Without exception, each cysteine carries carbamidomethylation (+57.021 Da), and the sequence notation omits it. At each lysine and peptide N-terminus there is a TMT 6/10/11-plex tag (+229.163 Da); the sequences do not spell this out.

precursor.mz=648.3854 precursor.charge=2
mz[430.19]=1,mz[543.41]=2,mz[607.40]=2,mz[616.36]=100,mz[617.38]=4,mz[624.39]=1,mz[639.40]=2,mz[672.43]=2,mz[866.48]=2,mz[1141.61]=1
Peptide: SIIETM[+15.9949]K
Match probability: 90%
Modified residues: oxidation on M6
Chemical formula: C51[13C]8H104N10[15N]2O17S
Precursor mass error: -0.7 ppm
Protein: SH3 domain-containing kinase-binding protein 1 (SH3KBP1, Q96B97)
Location: 621-627
Observed mass: 1294.756 Da
Order not fixed by the main ion series: S1-I2, T5-K7
Peak assignments:
- 543.41: b3
- 624.39: y3
- 639.40: p-H2O^2+
- 672.43: b4
- 866.48: y5

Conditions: The biological source of the sample is Homo sapiens. Sample conditions: fraction: 17. Protein cleavage by trypsin. Data were collected with CID fragmentation on Orbitrap Fusion Lumos. The fragment scans are low resolution (about ±0.5 m/z).